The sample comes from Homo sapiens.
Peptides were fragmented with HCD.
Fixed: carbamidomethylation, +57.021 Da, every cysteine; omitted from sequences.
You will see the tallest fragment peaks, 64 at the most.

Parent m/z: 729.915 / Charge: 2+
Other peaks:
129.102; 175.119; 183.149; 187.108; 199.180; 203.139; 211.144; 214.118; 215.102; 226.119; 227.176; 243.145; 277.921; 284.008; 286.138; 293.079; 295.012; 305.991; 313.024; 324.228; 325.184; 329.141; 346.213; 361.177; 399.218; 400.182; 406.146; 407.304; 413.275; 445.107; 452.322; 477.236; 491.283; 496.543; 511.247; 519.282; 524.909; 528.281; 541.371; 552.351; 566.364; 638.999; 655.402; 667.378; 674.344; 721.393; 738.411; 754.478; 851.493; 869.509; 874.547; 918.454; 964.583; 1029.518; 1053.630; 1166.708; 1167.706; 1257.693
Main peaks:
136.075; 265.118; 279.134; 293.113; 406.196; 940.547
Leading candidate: YELIADVNKPIIA
Confidence: 99%
Elemental formula: C68H111N15O20
Calculated mass: 1457.8130 Da
Protein: Dedicator of cytokinesis protein 10 (DOCK10, Q96BY6)
Residues: 1826-1838
Taxon: Homo sapiens
Stretches of unproven order: Y1-E2, V7-N8, P10-I11, I12-A13
Identified fragments: 136.075 [Y immonium], 183.149 [int. PI-CO], 187.108 [int. DV-CO], 199.180 [int. LI-CO], 203.139 [y2], 211.144 [int. PI], 214.118 [int. VN], 215.102 [int. DV], 227.176 [int. LI], 243.145 [int. NK], 265.118 [a2], 286.138 [int. ADV], 293.113 [b2], 324.228 [int. PII], 400.182 [int. ADVN], 406.196 [b3], 413.275 [y4], 452.322 [int. KPII], 491.283 [a4], 519.282 [b4], 541.371 [y5], 721.393 [parent-NH3^2+], 754.478 [y7], 851.493 [y8-H2O], 869.509 [y8], 918.454 [b8], 940.547 [y9], 1029.518 [b9-NH3], 1053.630 [y10], 1166.708 [y11], 1167.706 [y11 M+1]